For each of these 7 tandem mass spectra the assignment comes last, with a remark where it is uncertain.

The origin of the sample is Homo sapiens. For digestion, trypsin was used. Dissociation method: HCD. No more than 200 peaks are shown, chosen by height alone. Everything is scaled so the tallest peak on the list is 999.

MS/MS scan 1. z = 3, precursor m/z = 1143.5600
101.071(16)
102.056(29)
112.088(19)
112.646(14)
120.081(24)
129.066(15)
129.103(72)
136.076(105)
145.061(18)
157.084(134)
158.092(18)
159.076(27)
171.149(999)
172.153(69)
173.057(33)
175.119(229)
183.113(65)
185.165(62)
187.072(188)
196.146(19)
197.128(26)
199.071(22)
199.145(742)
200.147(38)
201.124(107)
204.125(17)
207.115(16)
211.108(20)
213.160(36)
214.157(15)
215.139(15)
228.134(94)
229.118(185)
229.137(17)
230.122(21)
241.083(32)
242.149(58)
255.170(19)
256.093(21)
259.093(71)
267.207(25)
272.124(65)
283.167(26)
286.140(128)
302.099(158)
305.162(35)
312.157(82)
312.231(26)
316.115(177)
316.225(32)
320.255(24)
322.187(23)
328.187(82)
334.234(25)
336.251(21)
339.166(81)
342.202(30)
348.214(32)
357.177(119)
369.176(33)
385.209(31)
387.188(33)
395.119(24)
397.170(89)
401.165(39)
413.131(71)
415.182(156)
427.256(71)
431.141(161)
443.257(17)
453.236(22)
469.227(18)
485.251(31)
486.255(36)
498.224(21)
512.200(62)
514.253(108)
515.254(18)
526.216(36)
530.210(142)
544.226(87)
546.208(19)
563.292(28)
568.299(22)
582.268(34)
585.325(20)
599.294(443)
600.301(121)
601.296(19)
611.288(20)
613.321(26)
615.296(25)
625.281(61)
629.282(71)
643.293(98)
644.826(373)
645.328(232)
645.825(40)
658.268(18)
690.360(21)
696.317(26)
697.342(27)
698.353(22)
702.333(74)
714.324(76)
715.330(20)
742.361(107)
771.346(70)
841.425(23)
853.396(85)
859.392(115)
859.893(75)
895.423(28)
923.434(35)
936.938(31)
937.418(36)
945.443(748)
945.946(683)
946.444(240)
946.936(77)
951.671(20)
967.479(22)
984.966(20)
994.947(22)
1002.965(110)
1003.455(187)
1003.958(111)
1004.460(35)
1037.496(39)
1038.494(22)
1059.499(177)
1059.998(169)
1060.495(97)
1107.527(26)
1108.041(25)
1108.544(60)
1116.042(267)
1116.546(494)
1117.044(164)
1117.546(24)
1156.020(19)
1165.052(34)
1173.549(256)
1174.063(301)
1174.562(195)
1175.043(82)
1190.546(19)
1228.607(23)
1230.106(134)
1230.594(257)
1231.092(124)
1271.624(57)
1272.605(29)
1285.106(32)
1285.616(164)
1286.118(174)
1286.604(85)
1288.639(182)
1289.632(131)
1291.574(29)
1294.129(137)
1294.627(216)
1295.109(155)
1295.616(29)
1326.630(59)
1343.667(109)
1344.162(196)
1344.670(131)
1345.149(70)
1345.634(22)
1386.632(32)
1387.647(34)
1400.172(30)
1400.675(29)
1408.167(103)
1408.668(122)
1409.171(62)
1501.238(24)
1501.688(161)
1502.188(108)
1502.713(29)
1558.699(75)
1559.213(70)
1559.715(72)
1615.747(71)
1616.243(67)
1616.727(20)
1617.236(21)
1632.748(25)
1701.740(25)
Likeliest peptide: VVLDGEEVQIDILDTAGQEDYAAIRDNYFR via the M+1 peak (confidence 90%)
What each peak is:
101.071: Q immonium
102.056: E immonium
112.088: R-NH3 immonium
120.081: F immonium
129.066: internal AG
136.076: Y immonium
145.061: internal DG-CO
158.092: y1-NH3
159.076: internal GE-CO
171.149: a2
172.153: a2 isotope
173.057: internal DG
175.119: y1
185.165: internal VL-CO
187.072: internal GE
199.145: b2
200.147: b2 isotope
201.124: internal LD-CO
213.160: internal VL
214.157: internal QI-CO
228.134: internal VQ
229.118: internal LD
229.137: internal VQ isotope
230.122: internal LD isotope
241.083: internal EE-H2O
242.149: internal QI
259.093: internal EE
286.140: internal LDG
302.099: internal DGE
305.162: y2-NH3
312.231: b3
316.115: internal GEE
322.187: y2
328.187: internal VLD
339.166: internal EVQ-H2O
342.202: internal IDI
357.177: internal EVQ
385.209: internal VLDG
415.182: internal LDGE
427.256: b4
431.141: internal DGEE
485.251: y3
563.292: y9^2+
582.268: y4-NH3
585.325: a6
599.294: y4
600.301: y4 isotope
613.321: b6
644.826: y10^2+
645.328: y10^2+ isotope
645.825: y10^2+ 2nd isotope
696.317: y5-H2O
702.333: y11^2+
714.324: y5
715.330: y5 isotope
742.361: b7
841.425: b8
853.396: y6-NH3
859.392: y14^2+
859.893: y14^2+ isotope
936.938: y16-NH3^2+
945.443: y16^2+
945.946: y16^2+ isotope
946.444: y16^2+ 2nd isotope
1002.965: y17^2+
1059.499: y18^2+
1059.998: y18^2+ isotope
1060.495: y18^2+ 2nd isotope
1107.527: y19-NH3^2+
1108.544: y9-NH3
1116.042: y19^2+
1116.546: y19^2+ isotope
1117.044: y19^2+ 2nd isotope
1117.546: y19^2+ 3rd isotope
1165.052: y20-NH3^2+
1173.549: y20^2+
1230.106: y21^2+
1271.624: y10-NH3
1285.106: y22-H2O^2+
1285.616: y22-NH3^2+
1286.118: y22-NH3^2+ isotope
1288.639: y10
1289.632: y10 isotope
1294.129: y22^2+
1294.627: y22^2+ isotope
1343.667: y23^2+
1344.162: y23^2+ isotope
1344.670: y23^2+ 2nd isotope
1386.632: y11-NH3
1387.647: y11-NH3 isotope
1408.167: y24^2+
1408.668: y24^2+ isotope
1409.171: y24^2+ 2nd isotope
1501.238: y26^2+
1558.699: y27^2+
1559.213: y27^2+ isotope
1559.715: y27^2+ 2nd isotope

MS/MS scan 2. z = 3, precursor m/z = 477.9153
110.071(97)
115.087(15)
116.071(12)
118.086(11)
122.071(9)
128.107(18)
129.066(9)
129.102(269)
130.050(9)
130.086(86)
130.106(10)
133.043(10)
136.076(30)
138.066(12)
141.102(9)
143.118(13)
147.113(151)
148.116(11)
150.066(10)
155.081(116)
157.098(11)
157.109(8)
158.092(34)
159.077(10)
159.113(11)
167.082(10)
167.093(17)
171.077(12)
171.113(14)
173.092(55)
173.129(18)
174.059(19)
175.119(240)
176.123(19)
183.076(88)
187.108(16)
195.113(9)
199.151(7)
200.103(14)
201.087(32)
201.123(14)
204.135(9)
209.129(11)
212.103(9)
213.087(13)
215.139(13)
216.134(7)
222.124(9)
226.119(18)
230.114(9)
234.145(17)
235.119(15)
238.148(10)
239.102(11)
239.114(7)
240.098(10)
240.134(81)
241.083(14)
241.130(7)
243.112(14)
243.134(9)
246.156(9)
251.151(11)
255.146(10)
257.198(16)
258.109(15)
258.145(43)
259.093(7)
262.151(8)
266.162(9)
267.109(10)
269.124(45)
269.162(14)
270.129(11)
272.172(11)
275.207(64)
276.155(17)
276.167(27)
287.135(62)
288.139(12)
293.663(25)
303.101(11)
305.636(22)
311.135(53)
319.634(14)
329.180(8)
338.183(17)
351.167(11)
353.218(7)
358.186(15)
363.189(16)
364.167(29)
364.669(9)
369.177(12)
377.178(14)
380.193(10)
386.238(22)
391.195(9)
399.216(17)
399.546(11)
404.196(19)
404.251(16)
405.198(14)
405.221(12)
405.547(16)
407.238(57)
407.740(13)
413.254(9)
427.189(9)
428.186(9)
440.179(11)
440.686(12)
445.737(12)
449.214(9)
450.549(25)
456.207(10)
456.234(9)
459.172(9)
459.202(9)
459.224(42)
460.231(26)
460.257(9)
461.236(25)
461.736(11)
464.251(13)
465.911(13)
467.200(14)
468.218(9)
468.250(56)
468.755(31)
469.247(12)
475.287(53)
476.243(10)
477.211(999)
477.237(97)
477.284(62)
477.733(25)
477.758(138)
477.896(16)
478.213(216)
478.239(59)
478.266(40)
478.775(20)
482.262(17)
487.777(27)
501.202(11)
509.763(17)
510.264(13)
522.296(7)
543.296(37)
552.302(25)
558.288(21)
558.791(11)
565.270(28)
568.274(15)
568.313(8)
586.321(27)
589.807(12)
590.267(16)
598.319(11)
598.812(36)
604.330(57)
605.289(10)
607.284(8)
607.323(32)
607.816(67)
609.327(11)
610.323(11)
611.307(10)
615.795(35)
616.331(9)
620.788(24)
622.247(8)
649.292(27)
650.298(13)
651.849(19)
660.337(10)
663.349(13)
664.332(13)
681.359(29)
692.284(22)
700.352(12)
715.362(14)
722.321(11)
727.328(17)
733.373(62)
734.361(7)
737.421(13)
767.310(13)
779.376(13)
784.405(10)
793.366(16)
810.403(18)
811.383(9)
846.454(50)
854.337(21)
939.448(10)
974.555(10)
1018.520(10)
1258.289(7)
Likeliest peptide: EAQEKLEQ[Deamidated]AEKK (confidence 99%)
What each peak is:
129.102: y1-H2O
130.086: y1-NH3
130.106: y1-H2O isotope
147.113: y1
148.116: y1 isotope
173.092: a2
183.076: b2-H2O
201.087: b2
238.148: y4^2+
257.198: y2-H2O
275.207: y2
293.663: y5-H2O^2+
311.135: b3-H2O
329.180: internal AEK
358.186: y6-H2O^2+
386.238: y3-H2O
404.251: y3
440.179: b4-H2O
459.172: internal EQ[Deamidated]AE
475.287: y4
487.777: y8^2+
543.296: y9-H2O^2+
552.302: y9^2+
568.274: b5-H2O
586.321: y5-H2O
604.330: y5
607.323: y10-H2O^2+
607.816: y10-NH3^2+
616.331: y10^2+
651.849: y11^2+
681.359: b6-H2O
715.362: y6-H2O
733.373: y6
810.403: b7-H2O
811.383: b7-NH3
846.454: y7
939.448: b8-H2O
974.555: y8

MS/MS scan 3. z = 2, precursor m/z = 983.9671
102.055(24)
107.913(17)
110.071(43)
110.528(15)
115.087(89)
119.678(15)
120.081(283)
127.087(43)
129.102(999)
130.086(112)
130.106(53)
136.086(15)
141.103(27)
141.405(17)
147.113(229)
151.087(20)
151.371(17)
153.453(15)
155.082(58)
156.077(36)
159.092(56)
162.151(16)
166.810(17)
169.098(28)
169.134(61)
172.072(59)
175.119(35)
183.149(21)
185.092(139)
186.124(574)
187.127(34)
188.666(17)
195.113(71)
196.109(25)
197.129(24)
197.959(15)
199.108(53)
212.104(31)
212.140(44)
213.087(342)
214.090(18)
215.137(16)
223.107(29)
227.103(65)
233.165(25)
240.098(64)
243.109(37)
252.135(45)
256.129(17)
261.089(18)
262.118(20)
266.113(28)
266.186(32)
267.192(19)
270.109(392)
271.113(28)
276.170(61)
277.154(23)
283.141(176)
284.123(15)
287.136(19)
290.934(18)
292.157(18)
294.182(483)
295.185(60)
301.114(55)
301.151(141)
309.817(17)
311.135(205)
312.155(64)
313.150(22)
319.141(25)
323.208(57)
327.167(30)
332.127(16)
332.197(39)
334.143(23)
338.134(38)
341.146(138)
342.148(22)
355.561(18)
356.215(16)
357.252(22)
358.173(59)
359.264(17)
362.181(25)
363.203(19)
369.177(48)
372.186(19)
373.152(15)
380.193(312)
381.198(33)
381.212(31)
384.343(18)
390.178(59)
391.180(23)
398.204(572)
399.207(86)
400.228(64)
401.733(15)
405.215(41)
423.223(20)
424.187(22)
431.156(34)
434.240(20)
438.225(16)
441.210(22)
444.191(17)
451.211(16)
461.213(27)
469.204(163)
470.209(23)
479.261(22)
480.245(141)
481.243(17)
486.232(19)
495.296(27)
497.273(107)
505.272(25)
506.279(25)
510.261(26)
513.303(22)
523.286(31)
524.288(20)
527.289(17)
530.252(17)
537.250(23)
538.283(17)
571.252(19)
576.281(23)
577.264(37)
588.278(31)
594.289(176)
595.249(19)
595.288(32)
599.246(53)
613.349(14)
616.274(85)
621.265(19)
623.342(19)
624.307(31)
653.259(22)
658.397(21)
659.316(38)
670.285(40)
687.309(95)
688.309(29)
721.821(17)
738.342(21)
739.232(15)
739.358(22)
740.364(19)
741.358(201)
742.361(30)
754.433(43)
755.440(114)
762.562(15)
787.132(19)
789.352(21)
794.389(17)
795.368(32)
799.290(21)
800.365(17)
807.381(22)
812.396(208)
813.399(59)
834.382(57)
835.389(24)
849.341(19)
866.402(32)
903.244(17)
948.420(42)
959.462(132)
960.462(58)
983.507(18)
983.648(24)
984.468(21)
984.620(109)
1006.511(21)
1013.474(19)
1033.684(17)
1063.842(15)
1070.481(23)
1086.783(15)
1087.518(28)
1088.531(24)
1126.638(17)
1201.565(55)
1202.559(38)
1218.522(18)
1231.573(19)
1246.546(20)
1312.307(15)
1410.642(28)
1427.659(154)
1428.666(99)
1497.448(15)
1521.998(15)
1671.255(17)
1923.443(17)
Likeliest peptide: [Carbamyl]-VPDGKPENQFAFNGEFK (confidence 75%) / VPDGK[Carbamyl]PENQFAFNGEFK (confidence 25%)
The site of the modification is ambiguous.
What each peak is (top candidate):
102.055: E immonium
115.087: a1
120.081: F immonium
129.102: y1-H2O
130.086: y1-NH3
130.106: y1-H2O isotope
147.113: y1
212.140: a2
270.109: internal PDG
271.113: internal PDG isotope
276.170: y2-H2O
277.154: y2-NH3
294.182: y2
295.185: y2 isotope
301.114: internal NGE
301.151: internal DGK
319.141: internal FNG
327.167: a3
334.143: internal GEF
341.146: internal PEN
342.148: internal PEN isotope
390.178: internal NQF
391.180: internal NQF isotope
398.204: internal PDGK
399.207: internal PDGK isotope
405.215: y3-H2O
423.223: y3
461.213: internal NQFA
469.204: internal PENQ
470.209: internal PENQ isotope
480.245: y4
576.281: y5-H2O
577.264: y5-NH3
594.289: y5
595.288: y5 isotope
616.274: internal PENQF
687.309: internal PENQFA
688.309: internal PENQFA isotope
741.358: y6
742.361: y6 isotope
794.389: y7-H2O
795.368: y7-NH3
812.396: y7
813.399: y7 isotope
959.462: y8
960.462: y8 isotope
1087.518: y9
1088.531: y9 isotope
1201.565: y10
1202.559: y10 isotope
1410.642: y12-NH3
1427.659: y12
1428.666: y12 isotope

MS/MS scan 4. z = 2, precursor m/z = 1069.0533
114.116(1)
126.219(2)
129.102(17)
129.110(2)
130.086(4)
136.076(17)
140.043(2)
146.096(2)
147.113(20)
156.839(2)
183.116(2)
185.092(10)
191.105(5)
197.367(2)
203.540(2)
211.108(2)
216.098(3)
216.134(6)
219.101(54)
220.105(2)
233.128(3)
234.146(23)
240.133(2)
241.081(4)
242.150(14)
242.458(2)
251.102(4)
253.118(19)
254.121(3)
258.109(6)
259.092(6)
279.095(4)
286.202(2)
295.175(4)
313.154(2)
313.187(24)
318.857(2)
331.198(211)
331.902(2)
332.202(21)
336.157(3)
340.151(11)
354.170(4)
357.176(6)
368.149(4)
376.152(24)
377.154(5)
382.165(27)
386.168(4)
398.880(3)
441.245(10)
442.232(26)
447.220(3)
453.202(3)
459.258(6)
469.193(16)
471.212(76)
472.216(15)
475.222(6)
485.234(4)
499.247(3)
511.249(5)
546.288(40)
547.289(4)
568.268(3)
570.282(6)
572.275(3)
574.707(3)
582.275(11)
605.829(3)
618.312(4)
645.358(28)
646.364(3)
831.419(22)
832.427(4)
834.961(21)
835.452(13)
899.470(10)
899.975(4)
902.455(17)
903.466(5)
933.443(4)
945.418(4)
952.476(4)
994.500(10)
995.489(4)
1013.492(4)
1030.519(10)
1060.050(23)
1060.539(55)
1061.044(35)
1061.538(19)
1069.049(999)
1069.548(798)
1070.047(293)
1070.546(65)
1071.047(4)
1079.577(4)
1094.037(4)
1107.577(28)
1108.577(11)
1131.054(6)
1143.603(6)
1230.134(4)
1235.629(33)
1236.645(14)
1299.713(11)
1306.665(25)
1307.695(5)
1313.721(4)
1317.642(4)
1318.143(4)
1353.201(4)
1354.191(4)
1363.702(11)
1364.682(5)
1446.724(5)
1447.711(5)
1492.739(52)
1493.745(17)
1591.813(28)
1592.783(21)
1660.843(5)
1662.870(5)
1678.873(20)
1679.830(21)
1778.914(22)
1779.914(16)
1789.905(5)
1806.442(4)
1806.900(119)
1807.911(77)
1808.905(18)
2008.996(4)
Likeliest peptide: [Gln->pyro-Glu]-QVEELQQRIQAGEVSQPSK (confidence 99%)
What each peak is:
129.102: y1-H2O
130.086: y1-NH3
147.113: y1
183.116: a2
185.092: internal PS
211.108: b2
216.098: internal SQ
216.134: y2-H2O
234.146: y2
241.081: internal EE-H2O
242.150: internal LQ
258.109: internal AGE
259.092: internal EE
313.187: y3-H2O
331.198: y3
332.202: y3 isotope
340.151: b3
357.176: internal AGEV
386.168: internal QAGE
441.245: y4-H2O
442.232: y4-NH3
459.258: y4
469.193: b4
546.288: y5
547.289: y5 isotope
582.275: b5
618.312: b10^2+
645.358: y6
646.364: y6 isotope
831.419: y8
832.427: y8 isotope
834.961: y15^2+
899.470: y16^2+
899.975: y16^2+ isotope
902.455: y9
903.466: y9 isotope
952.476: b17^2+
994.500: b8
1013.492: y10-NH3
1030.519: y10
1060.050: parent-H2O^2+
1060.539: parent-NH3^2+
1061.044: parent-NH3^2+ isotope
1061.538: parent-NH3^2+ 2nd isotope
1069.049: parent^2+
1069.548: parent^2+ isotope
1070.047: parent^2+ 2nd isotope
1070.546: parent^2+ 3rd isotope
1107.577: b9
1108.577: b9 isotope
1143.603: y11
1235.629: b10
1299.713: y12
1306.665: b11
1363.702: b12
1492.739: b13
1493.745: b13 isotope
1591.813: b14
1660.843: b15-H2O
1778.914: a16
1779.914: a16 isotope
1806.900: b16
1807.911: b16 isotope
1808.905: b16 2nd isotope

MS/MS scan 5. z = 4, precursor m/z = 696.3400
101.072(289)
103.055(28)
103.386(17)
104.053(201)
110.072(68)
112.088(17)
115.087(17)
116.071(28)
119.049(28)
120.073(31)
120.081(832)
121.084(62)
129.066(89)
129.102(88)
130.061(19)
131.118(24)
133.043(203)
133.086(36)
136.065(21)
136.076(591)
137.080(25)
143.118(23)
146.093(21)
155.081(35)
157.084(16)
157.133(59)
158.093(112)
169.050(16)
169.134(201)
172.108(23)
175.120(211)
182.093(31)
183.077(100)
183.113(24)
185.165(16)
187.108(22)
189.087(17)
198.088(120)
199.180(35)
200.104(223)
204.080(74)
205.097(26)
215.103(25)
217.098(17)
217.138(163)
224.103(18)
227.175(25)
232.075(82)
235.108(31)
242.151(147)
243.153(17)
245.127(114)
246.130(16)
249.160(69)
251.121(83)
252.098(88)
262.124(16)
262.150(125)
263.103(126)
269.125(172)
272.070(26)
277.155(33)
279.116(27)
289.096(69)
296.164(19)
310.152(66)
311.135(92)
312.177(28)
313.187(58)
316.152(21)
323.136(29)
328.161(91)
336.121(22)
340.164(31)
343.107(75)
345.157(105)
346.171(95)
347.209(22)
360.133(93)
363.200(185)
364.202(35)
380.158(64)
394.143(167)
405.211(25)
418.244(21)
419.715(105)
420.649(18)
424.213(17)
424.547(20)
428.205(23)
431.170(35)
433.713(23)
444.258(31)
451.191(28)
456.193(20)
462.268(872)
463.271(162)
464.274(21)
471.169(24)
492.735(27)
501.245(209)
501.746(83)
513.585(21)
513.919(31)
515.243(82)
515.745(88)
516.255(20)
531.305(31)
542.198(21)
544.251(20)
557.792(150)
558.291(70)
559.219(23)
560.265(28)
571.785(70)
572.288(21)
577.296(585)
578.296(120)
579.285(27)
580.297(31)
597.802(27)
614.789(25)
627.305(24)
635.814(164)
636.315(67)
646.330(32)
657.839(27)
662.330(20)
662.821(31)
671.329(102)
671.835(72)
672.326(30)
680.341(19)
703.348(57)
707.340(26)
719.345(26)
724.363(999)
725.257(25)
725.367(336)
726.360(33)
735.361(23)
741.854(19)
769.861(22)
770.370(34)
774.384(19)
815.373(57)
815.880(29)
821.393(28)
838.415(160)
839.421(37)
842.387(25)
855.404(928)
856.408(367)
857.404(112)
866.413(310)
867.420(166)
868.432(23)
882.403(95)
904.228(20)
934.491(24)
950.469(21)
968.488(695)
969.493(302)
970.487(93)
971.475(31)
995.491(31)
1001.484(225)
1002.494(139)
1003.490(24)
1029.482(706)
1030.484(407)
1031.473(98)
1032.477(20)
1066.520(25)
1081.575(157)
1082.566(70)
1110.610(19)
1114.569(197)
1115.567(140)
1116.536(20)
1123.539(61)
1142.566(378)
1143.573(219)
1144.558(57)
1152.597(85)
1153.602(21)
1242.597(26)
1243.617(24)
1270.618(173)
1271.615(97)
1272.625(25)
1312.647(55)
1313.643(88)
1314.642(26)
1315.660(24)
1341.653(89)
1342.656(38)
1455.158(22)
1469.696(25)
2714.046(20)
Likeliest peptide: FGGLRDGYYIQAQC[Carbamidomethyl]AIIMFDVTSR via the M+1 peak (confidence 70%) / FGGLRDGYYIQAQ[Deamidated]C[Carbamidomethyl]AIIMFDVTSR (confidence 20%)
Either deamidation, or the instrument picked a heavier isotope.
What each peak is (top candidate):
101.072: Q immonium
104.053: M immonium
112.088: R-NH3 immonium
120.081: F immonium
121.084: F immonium isotope
133.043: C(cam) immonium
136.076: Y immonium
137.080: Y immonium isotope
158.093: y1-NH3
172.108: internal QA-CO
175.120: y1
187.108: internal DV-CO
189.087: internal TS
199.180: internal II-CO
200.104: internal QA
204.080: internal C[Carbamidomethyl]A-CO
205.097: b2
215.103: internal DV
227.175: internal II
232.075: internal C[Carbamidomethyl]A
235.108: internal FD-CO
242.151: internal IQ
243.153: internal IQ isotope
245.127: y2-NH3
246.130: y2-NH3 isotope
249.160: internal YI-CO
251.121: internal MF-CO
262.124: b3
262.150: y2
263.103: internal FD
277.155: internal YI
279.116: internal MF
289.096: internal QC[Carbamidomethyl]
313.187: internal IQA
316.152: internal DVT
328.161: internal QAQ
336.121: internal DGY
345.157: internal C[Carbamidomethyl]AI
346.171: y3-NH3
360.133: internal AQC[Carbamidomethyl]
363.200: y3
364.202: y3 isotope
394.143: internal MFD
405.211: internal YIQ
428.205: y7^2+
431.170: internal AQC[Carbamidomethyl]A
433.713: b8^2+
444.258: y4-H2O
462.268: y4
463.271: y4 isotope
464.274: y4 2nd isotope
515.243: b9^2+
515.745: b9^2+ isotope
531.305: b5
560.265: y5-NH3
571.785: b10^2+
572.288: b10^2+ isotope
577.296: y5
578.296: y5 isotope
627.305: b11-NH3^2+
635.814: b11^2+
636.315: b11^2+ isotope
646.330: b6
662.330: b12-H2O^2+
662.821: b12-NH3^2+
671.329: b12^2+
671.835: b12^2+ isotope
703.348: b7
707.340: y6-NH3
724.363: y6
725.367: y6 isotope
726.360: b13-H2O^2+
735.361: b13^2+
815.373: b14^2+
815.880: b14^2+ isotope
838.415: a8
839.421: a8 isotope
842.387: b15-NH3^2+
855.404: y7
856.408: y7 isotope
857.404: y7 2nd isotope
866.413: b8
867.420: b8 isotope
868.432: b8 2nd isotope
950.469: y8-H2O
968.488: y8
969.493: y8 isotope
970.487: y8 2nd isotope
1001.484: a9
1002.494: a9 isotope
1003.490: a9 2nd isotope
1029.482: b9
1030.484: b9 isotope
1081.575: y9
1114.569: a10
1115.567: a10 isotope
1142.566: b10
1143.573: b10 isotope
1152.597: y10
1153.602: y10 isotope
1270.618: b11
1271.615: b11 isotope
1272.625: b11 2nd isotope
1312.647: y11
1313.643: y11 isotope
1314.642: y11 2nd isotope
1341.653: b12
1342.656: b12 isotope
1469.696: b13

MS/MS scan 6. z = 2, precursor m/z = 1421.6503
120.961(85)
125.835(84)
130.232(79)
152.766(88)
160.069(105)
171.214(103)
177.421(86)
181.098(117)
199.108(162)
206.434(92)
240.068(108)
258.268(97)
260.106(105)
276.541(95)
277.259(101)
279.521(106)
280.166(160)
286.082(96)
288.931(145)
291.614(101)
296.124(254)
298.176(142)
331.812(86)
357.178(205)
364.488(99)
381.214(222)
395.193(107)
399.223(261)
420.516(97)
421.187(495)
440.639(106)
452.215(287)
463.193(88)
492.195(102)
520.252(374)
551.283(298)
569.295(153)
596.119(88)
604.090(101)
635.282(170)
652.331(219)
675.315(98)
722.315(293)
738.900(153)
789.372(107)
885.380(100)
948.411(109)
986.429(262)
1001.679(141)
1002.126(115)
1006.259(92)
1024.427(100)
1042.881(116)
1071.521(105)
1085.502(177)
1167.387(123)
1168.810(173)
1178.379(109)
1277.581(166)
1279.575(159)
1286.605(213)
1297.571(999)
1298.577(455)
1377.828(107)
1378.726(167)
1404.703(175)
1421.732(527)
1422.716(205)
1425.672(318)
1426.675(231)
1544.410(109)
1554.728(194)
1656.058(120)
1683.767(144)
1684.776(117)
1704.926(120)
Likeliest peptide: [Carbamyl]-IDPTVTMMQVEEKPDVTYSDVGGC[Carbamidomethyl]K (confidence 99%)
What each peak is:
181.098: internal PT-H2O
199.108: internal PT
260.106: internal MQ
280.166: internal PTV-H2O
298.176: internal PTV
357.178: internal QVE
399.223: internal PTVT
421.187: y4
452.215: b4-H2O
492.195: internal TMMQ
520.252: y5
551.283: b5-H2O
569.295: b5
635.282: y6
652.331: b6-H2O
722.315: y7
885.380: y8
986.429: y9
1085.502: y10
1277.581: y23-NH3^2+
1279.575: y12-H2O
1297.571: y12
1298.577: y12 isotope
1425.672: y13
1426.675: y13 isotope
1554.728: y14
1683.767: y15
1684.776: y15 isotope

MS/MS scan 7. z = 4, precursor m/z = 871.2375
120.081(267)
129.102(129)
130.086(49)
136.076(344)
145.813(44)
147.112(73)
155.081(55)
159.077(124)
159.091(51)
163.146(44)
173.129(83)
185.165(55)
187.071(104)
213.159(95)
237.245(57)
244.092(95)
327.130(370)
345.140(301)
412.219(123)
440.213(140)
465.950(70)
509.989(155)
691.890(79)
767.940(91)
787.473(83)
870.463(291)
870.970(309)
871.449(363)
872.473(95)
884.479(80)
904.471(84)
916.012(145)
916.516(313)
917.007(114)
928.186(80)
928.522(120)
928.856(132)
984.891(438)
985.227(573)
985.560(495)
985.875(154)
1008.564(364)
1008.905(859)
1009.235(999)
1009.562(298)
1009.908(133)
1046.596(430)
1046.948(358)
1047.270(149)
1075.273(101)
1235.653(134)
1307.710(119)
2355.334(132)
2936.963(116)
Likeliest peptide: DAGTIAGLNVLRIINEPTAAAIAYGLDKKVGAER via the M+1 peak (confidence 90%)
What each peak is:
136.076: Y immonium
159.077: a2
185.165: internal VL-CO
187.071: b2
213.159: internal VL
244.092: b3
327.130: b4-H2O
345.140: b4
412.219: internal PTAAA
440.213: b5-H2O
787.473: y7
884.479: y8-H2O
916.012: y18^2+
916.516: y18^2+ isotope
928.186: y26^3+
928.522: y26^3+ isotope
928.856: y26^3+ 2nd isotope
984.891: y28^3+
985.227: y28^3+ isotope
985.560: y28^3+ 2nd isotope
1008.564: y29^3+
1008.905: y29^3+ isotope
1009.235: y29^3+ 2nd isotope
1009.562: y29^3+ 3rd isotope
1235.653: y11